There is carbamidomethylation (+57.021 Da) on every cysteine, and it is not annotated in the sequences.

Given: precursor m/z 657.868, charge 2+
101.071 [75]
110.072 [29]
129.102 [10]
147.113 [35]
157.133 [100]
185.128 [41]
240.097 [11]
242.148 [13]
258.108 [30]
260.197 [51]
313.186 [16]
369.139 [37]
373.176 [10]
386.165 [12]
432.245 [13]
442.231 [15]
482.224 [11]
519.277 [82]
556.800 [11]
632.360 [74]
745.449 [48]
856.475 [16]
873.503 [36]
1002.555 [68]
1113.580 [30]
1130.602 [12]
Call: ALQEQIISGDIK
P(correct): 99%
PTMs: none | Theoretical neutral mass: 1313.7191 Da | Cleavages seen: 9 of 11 | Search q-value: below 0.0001
Fragment assignments: 147.113 -> y1 | 260.197 -> y2 | 432.245 -> y4 | 519.277 -> y5 | 632.360 -> y6 | 745.449 -> y7 | 873.503 -> y8 | 1130.602 -> y10 | 185.128 -> b2 | 313.186 -> b3 | 442.231 -> b4 | 129.102 -> y1-H2O | 856.475 -> y8-NH3 | 1113.580 -> y10-NH3 | 556.800 -> y10-H2O 2+ | 157.133 -> a2 | 240.097 -> internal QE-H2O | 242.148 -> internal LQ | 258.108 -> internal QE | 386.165 -> internal QEQ | 101.071 -> immonium Q

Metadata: The sample comes from Microbacterium sp. Sample conditions: strain: Viu2A. Proteolysis: trypsin. The mass spectrometer was Q Exactive HF.